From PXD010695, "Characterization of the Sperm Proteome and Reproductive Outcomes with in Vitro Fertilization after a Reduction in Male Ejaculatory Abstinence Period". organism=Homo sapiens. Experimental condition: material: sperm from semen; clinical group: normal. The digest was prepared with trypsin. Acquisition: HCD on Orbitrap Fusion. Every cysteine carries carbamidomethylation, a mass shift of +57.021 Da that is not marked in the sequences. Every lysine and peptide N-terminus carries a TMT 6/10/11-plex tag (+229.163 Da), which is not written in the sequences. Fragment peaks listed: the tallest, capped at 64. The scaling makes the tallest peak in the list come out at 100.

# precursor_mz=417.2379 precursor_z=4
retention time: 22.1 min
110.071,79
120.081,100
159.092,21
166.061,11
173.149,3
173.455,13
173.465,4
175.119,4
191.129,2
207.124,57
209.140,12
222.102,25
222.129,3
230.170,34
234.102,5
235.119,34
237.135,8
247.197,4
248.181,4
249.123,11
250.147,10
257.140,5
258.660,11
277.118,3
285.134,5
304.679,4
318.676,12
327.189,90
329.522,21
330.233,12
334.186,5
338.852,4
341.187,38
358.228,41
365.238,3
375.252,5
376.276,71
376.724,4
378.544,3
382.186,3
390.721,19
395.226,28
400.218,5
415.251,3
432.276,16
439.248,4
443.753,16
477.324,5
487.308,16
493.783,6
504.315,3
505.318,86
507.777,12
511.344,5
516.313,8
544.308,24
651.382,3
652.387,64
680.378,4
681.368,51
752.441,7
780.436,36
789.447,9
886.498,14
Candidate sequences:
* QWHVPHFEK [0.99]
Modifications: only the fixed ones
Elemental formula: C74[13C]8H118N18[15N]2O17
Backbone bonds with an ion: 8 of 8
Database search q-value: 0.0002
From protein: Spermatogenesis-associated protein 20 (SPATA20, Q8TB22)
Species: Homo sapiens
Observed mass: 1664.922 Da
Stretches of unproven order: none
Ion assignments:
- y1, 376.276
- y2, 505.318
- y3, 652.387
- y4, 789.447
- y4^2, 395.226
- y5, 886.498
- y5^2, 443.753
- b1, 358.228
- b2, 544.308
- b3, 681.368
- b3^2, 341.187
- b4, 780.436
- b4^2, 390.721
- b5^2, 439.248
- b6^2, 507.777
- b6^3, 338.852
- y2-18, 487.308
- a1, 330.233
- a2, 516.313
- a4, 752.441
- int(PH-28), 207.124
- int(HV-28), 209.140
- int(PH), 235.119
- int(HV), 237.135
- int(FE-28), 249.123
- int(HF-28), 257.140
- int(FE), 277.118
- int(HF), 285.134
- int(HVP), 334.186
- int(PHF), 382.186
- imm. H, 110.071
- imm. F, 120.081
- imm. W, 159.092
- tag ion, 230.170